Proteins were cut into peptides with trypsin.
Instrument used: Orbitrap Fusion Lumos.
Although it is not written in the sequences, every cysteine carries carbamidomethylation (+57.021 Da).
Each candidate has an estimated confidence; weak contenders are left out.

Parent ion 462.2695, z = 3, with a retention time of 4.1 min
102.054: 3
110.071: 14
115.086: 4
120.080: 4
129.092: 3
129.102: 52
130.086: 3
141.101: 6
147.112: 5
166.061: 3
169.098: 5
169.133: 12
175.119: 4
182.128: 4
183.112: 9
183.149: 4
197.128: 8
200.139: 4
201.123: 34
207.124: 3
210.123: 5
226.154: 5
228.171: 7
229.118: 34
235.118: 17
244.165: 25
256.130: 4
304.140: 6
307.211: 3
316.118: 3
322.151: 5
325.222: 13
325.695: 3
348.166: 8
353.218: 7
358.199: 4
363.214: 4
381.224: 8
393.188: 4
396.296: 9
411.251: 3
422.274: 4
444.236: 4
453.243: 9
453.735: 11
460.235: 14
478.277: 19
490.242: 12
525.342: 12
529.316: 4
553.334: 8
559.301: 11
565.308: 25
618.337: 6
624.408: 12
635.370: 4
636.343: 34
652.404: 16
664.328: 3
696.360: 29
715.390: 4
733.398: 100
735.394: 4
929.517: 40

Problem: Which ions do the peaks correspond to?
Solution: 147.112 y1+; 244.165 y2+; 381.224 y3+; 478.277 y4+; 565.308 y5+; 636.343 y6+; 733.398 y7+; 929.517 y9+; 529.316 y10++; 229.118 b2+; 553.334 b5+; 652.404 b6+; 129.102 y1-H2O+; 130.086 y1-NH3+; 226.154 y2-H2O+; 363.214 y3-H2O+; 618.337 y6-H2O+; 715.390 y7-H2O+; 358.199 y7-H2O++; 635.370 b6-NH3+; 201.123 a2+; 525.342 a5+; 624.408 a6+; 141.101 PA-CO internal; 169.098 PA internal; 169.133 PV-CO internal; 197.128 PV internal; 207.124 PH-CO internal; 228.171 VK internal; 235.118 PH internal; 256.130 PAS internal; 304.140 SPH-H2O internal; 322.151 SPH internal; 325.222 VKP internal; 393.188 ASPH internal; 422.274 KPVP internal; 490.242 PASPH internal; 102.054 immonium E; 110.071 immonium H

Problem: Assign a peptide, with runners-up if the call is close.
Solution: VEVKPVPASPHPK
How sure: almost certain

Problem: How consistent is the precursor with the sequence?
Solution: The mass error is -0.6 ppm, as the calculated m/z is 462.2698.